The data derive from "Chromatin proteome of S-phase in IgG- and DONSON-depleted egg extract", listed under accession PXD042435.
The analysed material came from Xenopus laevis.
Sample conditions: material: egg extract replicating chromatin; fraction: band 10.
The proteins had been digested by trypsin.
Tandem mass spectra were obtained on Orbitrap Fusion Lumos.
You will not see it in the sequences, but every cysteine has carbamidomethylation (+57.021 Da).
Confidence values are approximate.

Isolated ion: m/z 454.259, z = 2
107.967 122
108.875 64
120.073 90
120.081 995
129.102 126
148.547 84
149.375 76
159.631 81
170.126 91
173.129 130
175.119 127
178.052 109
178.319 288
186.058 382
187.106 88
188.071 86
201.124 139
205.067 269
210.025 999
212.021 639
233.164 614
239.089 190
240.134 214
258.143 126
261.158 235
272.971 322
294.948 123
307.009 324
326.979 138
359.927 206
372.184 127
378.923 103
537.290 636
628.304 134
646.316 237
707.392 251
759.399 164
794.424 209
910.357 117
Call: LSGLPQHR, very strong, 98%
Chemical formula: C39H66N14O11; Bonds covered: 5 of 7; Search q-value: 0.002; Order not fixed by the main ion series: P5-H7
Peak annotations:
a2 173.129
y1 175.119
b2 201.124
b3-H2O 240.134
b3 258.143
y4 537.290
y6 707.392
y7 794.424